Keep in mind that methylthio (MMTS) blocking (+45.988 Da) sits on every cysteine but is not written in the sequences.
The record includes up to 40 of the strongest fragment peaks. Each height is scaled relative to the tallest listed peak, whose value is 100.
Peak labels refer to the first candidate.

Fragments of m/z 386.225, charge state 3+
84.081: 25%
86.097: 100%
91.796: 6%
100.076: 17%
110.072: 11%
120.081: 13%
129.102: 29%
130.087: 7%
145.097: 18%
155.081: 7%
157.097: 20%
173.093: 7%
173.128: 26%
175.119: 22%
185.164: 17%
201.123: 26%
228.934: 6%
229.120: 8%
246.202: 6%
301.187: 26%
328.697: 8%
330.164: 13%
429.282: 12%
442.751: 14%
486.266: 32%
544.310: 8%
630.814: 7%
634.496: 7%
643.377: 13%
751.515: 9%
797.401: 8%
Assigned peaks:
* 84.081 = K-NH3 immonium
* 86.097 = L/I immonium
* 129.102 = y1-H2O+
* 130.087 = y1-NH3+
* 145.097 = a2+
* 155.081 = b2-H2O+
* 173.093 = b2+
* 301.187 = y3+
* 330.164 = TDL internal
* 429.282 = y4+
* 544.310 = y5+
* 643.377 = y6+
Likeliest peptide: ATDLIVDKPGK (99%)
Theoretical neutral mass: 1155.6499 Da | Explained intensity: 50% | Bond coverage: 5 of 10 | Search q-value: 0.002 | Source protein: isocitrate dehydrogenase (NADP(+)) (LOC103517970, A0A3Q0JEQ3) | Organism: Diaphorina citri | Precursor neutral mass: 1155.653 Da | Stretches of unproven order: A1-T2, D3-I5, P9-K11

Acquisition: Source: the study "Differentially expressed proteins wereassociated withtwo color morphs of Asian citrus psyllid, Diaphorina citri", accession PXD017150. The sample material stems from Diaphorina citri. Protein digestion was performed with trypsin. Note that the instrument was Q Exactive.